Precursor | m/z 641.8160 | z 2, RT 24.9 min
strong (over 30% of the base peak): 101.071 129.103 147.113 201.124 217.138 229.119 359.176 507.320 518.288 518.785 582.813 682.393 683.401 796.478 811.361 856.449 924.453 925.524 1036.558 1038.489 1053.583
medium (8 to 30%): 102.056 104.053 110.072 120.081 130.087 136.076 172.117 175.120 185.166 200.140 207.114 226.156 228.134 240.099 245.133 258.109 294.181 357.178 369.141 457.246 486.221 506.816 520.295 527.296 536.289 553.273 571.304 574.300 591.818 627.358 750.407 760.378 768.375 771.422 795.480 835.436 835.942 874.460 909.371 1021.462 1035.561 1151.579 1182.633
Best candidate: MLNIEESAGYR
Reliability: 0.90
Alternative assignments: none in contention
Mods: none; Share of listed intensity explained: 29%; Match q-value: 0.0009; Protein: DUF4351 domain-containing protein (SAMN02745219_02153, A0A1M6HZT2); Residues whose order the peaks leave open: S7-Y10
Peak annotations:
102.056 → immonium E
104.053 → immonium M
136.076 → immonium Y
175.120 → y1
217.138 → a2
245.133 → b2
357.178 → internal NIE
359.176 → b3
486.221 → internal NIEE
553.273 → y5
811.361 → y7
924.453 → y8
1021.462 → y9-NH3
1038.489 → y9
1151.579 → y10

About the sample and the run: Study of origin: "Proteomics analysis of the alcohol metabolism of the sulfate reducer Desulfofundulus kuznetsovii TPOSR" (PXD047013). The sample analysed here came from Desulfofundulus sp. TPOSR. Sample conditions: strain: TPOSR (DSM 110707); genome: GCF_011393055.1; material: cells; treatment: lactate (20 mM) as electron donor; time: mid-exponential phase. The peptides result from digestion with trypsin. Instrument: Orbitrap Exploris 480 (fragmentation by HCD).